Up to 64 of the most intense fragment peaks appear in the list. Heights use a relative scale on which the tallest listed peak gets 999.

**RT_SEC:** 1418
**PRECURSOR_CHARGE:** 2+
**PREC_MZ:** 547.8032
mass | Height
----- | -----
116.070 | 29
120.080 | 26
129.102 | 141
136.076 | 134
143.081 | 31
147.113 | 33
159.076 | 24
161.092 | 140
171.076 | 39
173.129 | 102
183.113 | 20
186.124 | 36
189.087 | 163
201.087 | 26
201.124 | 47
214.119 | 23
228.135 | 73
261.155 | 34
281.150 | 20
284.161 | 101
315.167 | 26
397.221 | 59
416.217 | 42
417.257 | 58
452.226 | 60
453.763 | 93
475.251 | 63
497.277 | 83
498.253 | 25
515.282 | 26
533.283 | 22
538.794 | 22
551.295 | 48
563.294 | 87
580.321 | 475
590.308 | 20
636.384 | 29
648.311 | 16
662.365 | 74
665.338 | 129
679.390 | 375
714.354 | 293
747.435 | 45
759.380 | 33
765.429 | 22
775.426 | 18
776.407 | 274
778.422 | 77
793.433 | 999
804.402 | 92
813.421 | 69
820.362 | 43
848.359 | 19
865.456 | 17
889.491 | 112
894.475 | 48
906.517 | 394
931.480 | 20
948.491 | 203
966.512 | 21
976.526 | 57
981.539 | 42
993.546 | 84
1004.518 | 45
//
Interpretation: TSLNVYRNK
Confidence in the match: 99%
Molecular formula: C47H79N15O15; Theoretical neutral mass: 1093.5880 Da; Precursor error: +3.5 ppm; Explained intensity: 77%; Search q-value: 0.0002; Source protein: Complex I assembly factor TIMMDC1, mitochondrial (TIMMDC1, Q9NPL8); Residues: 154-162
Interpreted peaks: 129.10 -> y1-H2O; 136.08 -> Y immonium; 147.11 -> y1; 161.09 -> a2; 171.08 -> b2-H2O; 173.13 -> int SL-CO; 183.11 -> int SL-H2O; 186.12 -> int NV-CO; 189.09 -> b2; 201.12 -> int SL; 214.12 -> int NV; 228.14 -> int LN; 261.16 -> y2; 284.16 -> b3-H2O; 315.17 -> int SLN; 397.22 -> y6²⁺; 416.22 -> b4; 417.26 -> y3; 453.76 -> y7²⁺; 497.28 -> y8²⁺; 498.25 -> b5-NH3; 515.28 -> b5; 533.28 -> int NVYR; 538.79 -> precursor-H2O²⁺; 563.29 -> y4-NH3; 580.32 -> y4; 662.37 -> y5-NH3; 679.39 -> y5; 776.41 -> y6-NH3; 793.43 -> y6; 889.49 -> y7-NH3; 906.52 -> y7; 948.49 -> b8; 976.53 -> y8-NH3; 993.55 -> y8

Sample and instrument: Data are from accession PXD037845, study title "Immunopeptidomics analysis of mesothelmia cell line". Sample from Homo sapiens. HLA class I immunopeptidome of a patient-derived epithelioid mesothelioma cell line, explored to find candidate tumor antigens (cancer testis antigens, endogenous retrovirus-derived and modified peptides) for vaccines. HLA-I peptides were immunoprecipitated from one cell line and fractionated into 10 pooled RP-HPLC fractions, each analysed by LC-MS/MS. Take into account that no protease digestion was applied to these peptides. Instrument for these spectra: Orbitrap Fusion.